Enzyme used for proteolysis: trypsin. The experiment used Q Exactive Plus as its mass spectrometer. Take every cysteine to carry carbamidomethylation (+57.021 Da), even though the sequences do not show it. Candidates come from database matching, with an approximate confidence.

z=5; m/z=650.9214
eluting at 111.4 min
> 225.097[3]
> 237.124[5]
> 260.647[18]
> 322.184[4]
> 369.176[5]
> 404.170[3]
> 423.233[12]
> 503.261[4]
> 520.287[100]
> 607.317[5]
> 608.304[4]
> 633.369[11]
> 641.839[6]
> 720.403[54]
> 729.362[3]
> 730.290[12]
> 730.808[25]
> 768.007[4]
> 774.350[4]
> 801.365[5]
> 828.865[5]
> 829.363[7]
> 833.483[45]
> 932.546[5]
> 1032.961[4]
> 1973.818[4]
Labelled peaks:
ion	m/z
internal SH	225.10
y4++	260.65
y2	322.18
b3	404.17
y3	423.23
y4-NH3	503.26
y4	520.29
y5	633.37
y6	720.40
b6	730.29
b12++	730.81
b14++	828.87
b14++ isotope	829.36
y7	833.48
y8	932.55
Rank 1: SCRPNDEACVRDPVHTVSHTVISLPTFR 0.90
Mass error: -2.0 ppm
Explained intensity: 86%
Cleavages seen: 11 of 27
Measured neutral mass: 3249.571 Da